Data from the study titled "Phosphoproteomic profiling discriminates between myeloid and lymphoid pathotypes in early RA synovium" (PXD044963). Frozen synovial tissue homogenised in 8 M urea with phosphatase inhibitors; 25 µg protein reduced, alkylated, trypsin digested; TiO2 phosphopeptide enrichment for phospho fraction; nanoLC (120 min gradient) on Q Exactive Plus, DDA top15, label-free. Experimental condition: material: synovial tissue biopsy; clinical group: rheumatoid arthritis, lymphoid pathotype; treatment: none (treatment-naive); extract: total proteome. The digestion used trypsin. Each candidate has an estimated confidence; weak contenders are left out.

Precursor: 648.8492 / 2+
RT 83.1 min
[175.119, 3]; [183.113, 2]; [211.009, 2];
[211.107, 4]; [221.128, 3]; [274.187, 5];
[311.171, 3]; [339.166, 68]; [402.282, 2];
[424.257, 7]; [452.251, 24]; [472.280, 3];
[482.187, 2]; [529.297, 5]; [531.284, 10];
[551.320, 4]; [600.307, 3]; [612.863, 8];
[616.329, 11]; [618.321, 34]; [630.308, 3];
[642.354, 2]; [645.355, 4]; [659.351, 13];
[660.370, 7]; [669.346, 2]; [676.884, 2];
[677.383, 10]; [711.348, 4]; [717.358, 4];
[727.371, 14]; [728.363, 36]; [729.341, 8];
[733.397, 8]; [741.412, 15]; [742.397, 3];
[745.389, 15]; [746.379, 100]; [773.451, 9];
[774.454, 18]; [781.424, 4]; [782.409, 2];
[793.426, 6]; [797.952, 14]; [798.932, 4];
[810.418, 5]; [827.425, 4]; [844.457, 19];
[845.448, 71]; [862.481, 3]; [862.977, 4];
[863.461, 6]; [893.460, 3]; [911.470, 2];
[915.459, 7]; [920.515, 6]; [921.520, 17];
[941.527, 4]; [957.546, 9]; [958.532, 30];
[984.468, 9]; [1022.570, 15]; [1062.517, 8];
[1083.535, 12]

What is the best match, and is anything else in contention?
(pyro)-QVQLVQSGAEVR
Match confidence: high
Close rivals: -

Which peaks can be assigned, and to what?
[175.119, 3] y1; [183.113, 2] a2; [211.009, 2] ?;
[211.107, 4] b2; [221.128, 3] ?; [274.187, 5] y2;
[311.171, 3] a3; [339.166, 68] b3; [402.282, 2] ?;
[424.257, 7] a4; [452.251, 24] b4; [472.280, 3] ?;
[482.187, 2] ?; [529.297, 5] ?; [531.284, 10] y5;
[551.320, 4] b5; [600.307, 3] y6-H2O; [612.863, 8] ?;
[616.329, 11] ?; [618.321, 34] y6; [630.308, 3] ?;
[642.354, 2] ?; [645.355, 4] ?; [659.351, 13] ?;
[660.370, 7] ?; [669.346, 2] ?; [676.884, 2] ?;
[677.383, 10] ?; [711.348, 4] ?; [717.358, 4] ?;
[727.371, 14] ?; [728.363, 36] y7-H2O; [729.341, 8] ?;
[733.397, 8] ?; [741.412, 15] ?; [742.397, 3] ?;
[745.389, 15] ?; [746.379, 100] y7; [773.451, 9] ?;
[774.454, 18] ?; [781.424, 4] ?; [782.409, 2] ?;
[793.426, 6] ?; [797.952, 14] ?; [798.932, 4] ?;
[810.418, 5] ?; [827.425, 4] ?; [844.457, 19] ?;
[845.448, 71] y8; [862.481, 3] ?; [862.977, 4] ?;
[863.461, 6] ?; [893.460, 3] ?; [911.470, 2] ?;
[915.459, 7] ?; [920.515, 6] ?; [921.520, 17] ?;
[941.527, 4] ?; [957.546, 9] ?; [958.532, 30] y9;
[984.468, 9] ?; [1022.570, 15] ?; [1062.517, 8] ?;
[1083.535, 12] ?

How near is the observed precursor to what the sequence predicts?
Referenced to the computed m/z of 648.8490, the error is +0.4 ppm.

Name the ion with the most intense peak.
Peak m/z 746.379 -> y7: the last 7 residues (QSGAEVR), charge 1+.

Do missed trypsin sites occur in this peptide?
Missed sites: 0.